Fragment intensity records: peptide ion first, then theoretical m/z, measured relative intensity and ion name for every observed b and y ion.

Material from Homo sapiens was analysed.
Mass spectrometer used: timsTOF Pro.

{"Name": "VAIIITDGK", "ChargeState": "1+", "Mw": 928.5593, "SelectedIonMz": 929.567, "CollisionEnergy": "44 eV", "peakList": [[319.161,100,"y3"],[397.281,56,"b4"],[420.209,58,"y4"],[533.293,39,"y5"],[611.413,22,"b6"],[646.377,41,"y6"],[726.440,45,"b7"],[783.461,11,"b8"]]}

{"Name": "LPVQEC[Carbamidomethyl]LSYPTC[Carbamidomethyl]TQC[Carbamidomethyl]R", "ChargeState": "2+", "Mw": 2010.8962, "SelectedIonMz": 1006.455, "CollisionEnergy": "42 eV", "peakList": [[463.208,26,"y3"],[567.314,55,"b5"],[724.286,21,"y5"],[727.344,100,"b6"],[825.334,44,"y6"],[840.428,36,"b7"],[922.387,71,"y7"],[927.460,68,"b8"],[1085.450,74,"y8"],[1090.524,79,"b9"],[1172.482,84,"y9"]]}

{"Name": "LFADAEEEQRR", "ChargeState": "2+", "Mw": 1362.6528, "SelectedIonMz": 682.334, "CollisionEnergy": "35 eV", "peakList": [[447.224,85,"b4"],[647.304,55,"b6"],[717.364,100,"y5"],[846.406,28,"y6"],[917.444,67,"y7"],[1032.470,28,"y8"],[1103.508,45,"y9"]]}

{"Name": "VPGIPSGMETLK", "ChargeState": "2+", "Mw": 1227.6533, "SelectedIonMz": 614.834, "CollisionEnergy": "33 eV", "peakList": [[254.150,69,"b3"],[367.234,58,"b4"],[678.349,25,"y6"],[765.381,29,"y7"],[862.434,100,"y8"],[1032.539,37,"y10"]]}